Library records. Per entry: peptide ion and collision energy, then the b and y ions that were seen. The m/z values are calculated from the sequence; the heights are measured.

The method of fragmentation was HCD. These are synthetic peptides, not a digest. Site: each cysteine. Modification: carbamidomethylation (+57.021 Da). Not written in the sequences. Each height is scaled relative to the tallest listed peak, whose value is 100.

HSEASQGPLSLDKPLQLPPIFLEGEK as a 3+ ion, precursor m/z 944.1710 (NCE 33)
peak 147.113 / 27 y1+, peak 225.098 / 26 b2+, peak 333.177 / 13 y3+, peak 354.141 / 9 b3+, peak 425.178 / 11 b4+, peak 462.219 / 10 y4+, peak 512.210 / 5 b5+, peak 515.284 / 9 y9++, peak 575.304 / 11 y5+, peak 640.269 / 14 b6+
peak 697.290 / 14 b7+, peak 722.372 / 16 y6+, peak 804.972 / 7 y14++, peak 901.476 / 19 b17++, peak 907.427 / 18 b9+, peak 932.509 / 20 y8+, peak 994.459 / 17 b10+, peak 1029.562 / 100 y9+, peak 1107.543 / 17 b11+, peak 1142.646 / 18 y10+
peak 1222.570 / 21 b12+, peak 1350.665 / 12 b13+, peak 1480.841 / 24 y13+

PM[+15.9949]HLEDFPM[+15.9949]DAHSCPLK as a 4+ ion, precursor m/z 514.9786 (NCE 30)
peak 147.113 / 18 y1+, peak 191.581 / 1 b3++, peak 245.095 / 8 b2+, peak 248.123 / 2 b4++, peak 260.197 / 3 y2+, peak 312.644 / 17 b5++, peak 357.250 / 10 y3+, peak 370.158 / 42 b6++, peak 371.189 / 6 y6++, peak 382.154 / 25 b3+
peak 391.179 / 24 y10+++, peak 406.708 / 18 y7++, peak 440.202 / 3 y11+++, peak 443.692 / 12 b7++, peak 464.221 / 3 y8++, peak 492.218 / 5 b8++, peak 495.238 / 12 b4+, peak 517.280 / 6 y4+, peak 537.739 / 9 y9++, peak 567.555 / 4 b14+++
peak 586.265 / 100 y10++, peak 604.312 / 14 y5+, peak 623.249 / 3 b10++, peak 624.281 / 7 b5+, peak 653.951 / 2 y16+++, peak 659.800 / 11 y11++, peak 717.313 / 8 y12++, peak 739.308 / 24 b6+, peak 741.371 / 9 y6+, peak 812.408 / 3 y7+
peak 850.829 / 3 b14++, peak 886.376 / 12 b7+, peak 927.435 / 6 y8+, peak 1074.471 / 1 y9+, peak 1171.523 / 2 y10+

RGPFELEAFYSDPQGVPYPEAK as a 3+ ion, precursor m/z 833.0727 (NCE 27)
peak 147.113 / 3 y1+, peak 218.150 / 11 y2+, peak 347.193 / 1 y3+, peak 352.684 / 7 y6++, peak 415.214 / 5 b7++, peak 444.245 / 48 y4+, peak 450.732 / 8 b8++, peak 494.759 / 1 y9++, peak 524.267 / 6 b9++, peak 543.285 / 63 y10++
peak 587.294 / 4 b5+, peak 600.798 / 1 y11++, peak 605.798 / 1 b10++, peak 607.309 / 4 y5+, peak 649.314 / 3 b11++, peak 700.378 / 6 b6+, peak 704.361 / 100 y6+, peak 755.354 / 2 b13++, peak 799.380 / 1 y14++, peak 803.430 / 7 y7+
peak 819.383 / 1 b14++, peak 829.420 / 18 b7+, peak 847.894 / 20 b15++, peak 860.451 / 27 y8+, peak 897.428 / 11 b16++, peak 900.457 / 35 b8+, peak 988.510 / 6 y9+, peak 1047.526 / 49 b9+, peak 1085.563 / 45 y10+, peak 1200.589 / 8 y11+
peak 1210.589 / 14 b10+, peak 1287.622 / 12 y12+, peak 1297.621 / 7 b11+, peak 1412.648 / 65 b12+, peak 1450.685 / 4 y13+, peak 1694.781 / 2 b15+, peak 1793.849 / 4 b16+

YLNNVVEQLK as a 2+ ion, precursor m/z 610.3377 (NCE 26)
peak 147.113 / 11 y1+, peak 260.197 / 8 y2+, peak 277.155 / 44 b2+, peak 388.255 / 9 y3+, peak 391.198 / 11 b3+, peak 415.243 / 1 y7++, peak 472.264 / 7 y8++, peak 505.241 / 8 b4+, peak 517.298 / 27 y4+, peak 528.806 / 7 y9++
peak 604.309 / 16 b5+, peak 616.366 / 81 y5+, peak 703.377 / 2 b6+, peak 715.435 / 23 y6+, peak 829.478 / 25 y7+, peak 832.420 / 1 b7+, peak 943.521 / 100 y8+, peak 960.479 / 1 b8+, peak 1056.605 / 9 y9+, peak 1073.563 / 2 b9+

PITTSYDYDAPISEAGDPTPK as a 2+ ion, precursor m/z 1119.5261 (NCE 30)
peak 147.113 / 3 y1+, peak 211.144 / 50 b2+, peak 244.166 / 68 y2+, peak 312.192 / 47 b3+, peak 345.213 / 6 y3+, peak 413.239 / 18 b4+, peak 442.266 / 100 y4+, peak 500.271 / 15 b5+, peak 557.293 / 6 y5+, peak 614.314 / 17 y6+
peak 663.335 / 5 b6+, peak 685.352 / 24 y7+, peak 778.362 / 29 b7+, peak 814.394 / 10 y8+, peak 901.426 / 24 y9+, peak 941.425 / 5 b8+, peak 1014.510 / 6 y10+, peak 1056.452 / 19 b9+, peak 1111.563 / 82 y11+, peak 1127.489 / 13 b10+
peak 1182.600 / 41 y12+, peak 1297.627 / 31 y13+, peak 1337.626 / 2 b12+, peak 1460.690 / 25 y14+, peak 1575.717 / 24 y15+, peak 1738.781 / 11 y16+, peak 1796.786 / 2 b17+, peak 1825.813 / 7 y17+, peak 1926.860 / 3 y18+

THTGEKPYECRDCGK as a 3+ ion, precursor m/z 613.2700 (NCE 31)
peak 239.114 / 83 b2+, peak 340.162 / 8 b3+, peak 364.165 / 16 y3+, peak 398.165 / 12 y6++, peak 592.745 / 12 y9++, peak 656.792 / 9 y10++, peak 737.823 / 12 b12++, peak 749.824 / 40 y12++, peak 795.324 / 12 y6+, peak 800.348 / 100 y13++
peak 1184.482 / 25 y9+

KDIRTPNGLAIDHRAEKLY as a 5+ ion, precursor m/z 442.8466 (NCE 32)
peak 182.081 / 47 y1+, peak 244.129 / 6 b2+, peak 257.161 / 3 b4++, peak 275.824 / 2 b7+++, peak 295.165 / 24 y2+, peak 307.685 / 8 b5++, peak 312.174 / 7 y5++, peak 344.514 / 4 y8+++, peak 356.205 / 15 b10+++, peak 356.211 / 15 b6++
peak 357.213 / 2 b3+, peak 382.208 / 17 y9+++, peak 390.224 / 2 y6++, peak 405.888 / 10 y10+++, peak 413.233 / 19 b7++, peak 423.260 / 8 y3+, peak 441.743 / 100 b8++, peak 443.582 / 15 y11+++, peak 458.754 / 72 y7++, peak 498.285 / 33 b9++
peak 513.314 / 2 b4+, peak 516.267 / 59 y8++, peak 533.804 / 18 b10++, peak 552.303 / 2 y4+, peak 572.809 / 43 y9++, peak 608.328 / 54 y10++, peak 614.362 / 4 b5+, peak 623.340 / 10 y5+, peak 639.354 / 13 b17+++, peak 664.870 / 2 y11++
peak 693.380 / 3 y12++, peak 779.441 / 4 y6+, peak 882.479 / 9 b8+, peak 916.500 / 5 y7+, peak 995.563 / 2 b9+, peak 1031.527 / 6 y8+

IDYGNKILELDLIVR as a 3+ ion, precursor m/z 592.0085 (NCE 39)
peak 175.119 / 44 y1+, peak 229.118 / 36 b2+, peak 274.187 / 19 y2+, peak 387.271 / 30 y3+, peak 392.182 / 1 b3+, peak 500.355 / 77 y4+, peak 563.246 / 4 b5+, peak 606.390 / 4 y10++, peak 615.382 / 53 y5+, peak 691.341 / 16 b6+
peak 728.466 / 46 y6+, peak 773.454 / 4 y13++, peak 804.425 / 12 b7+, peak 830.967 / 2 y14++, peak 857.509 / 50 y7+, peak 917.509 / 3 b8+, peak 970.593 / 100 y8+, peak 1046.552 / 3 b9+, peak 1083.677 / 50 y9+, peak 1211.772 / 5 y10+
peak 1382.837 / 1 y12+

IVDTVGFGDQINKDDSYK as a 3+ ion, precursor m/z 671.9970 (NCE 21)
peak 147.113 / 3 y1+, peak 213.160 / 23 b2+, peak 328.187 / 6 b3+, peak 397.208 / 4 y3+, peak 429.234 / 5 b4+, peak 528.303 / 3 b5+, peak 641.799 / 5 y11++, peak 715.333 / 4 y12++, peak 743.844 / 39 y13++, peak 793.378 / 13 y14++
peak 843.902 / 12 y15++, peak 901.416 / 100 y16++, peak 950.950 / 13 y17++

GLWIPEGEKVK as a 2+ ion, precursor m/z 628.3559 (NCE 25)
peak 147.113 / 1 y1+, peak 171.113 / 2 b2+, peak 246.181 / 1 y2+, peak 357.192 / 58 b3+, peak 374.276 / 1 y3+, peak 393.721 / 6 y7++, peak 450.263 / 2 y8++, peak 470.276 / 13 b4+, peak 503.319 / 1 y4+, peak 543.303 / 12 y9++
peak 560.340 / 2 y5+, peak 567.329 / 1 b5+, peak 599.845 / 1 y10++, peak 689.383 / 2 y6+, peak 696.372 / 1 b6+, peak 753.393 / 1 b7+, peak 786.436 / 100 y7+, peak 882.436 / 1 b8+, peak 899.520 / 13 y8+, peak 1085.599 / 4 y9+
peak 1109.599 / 1 b10+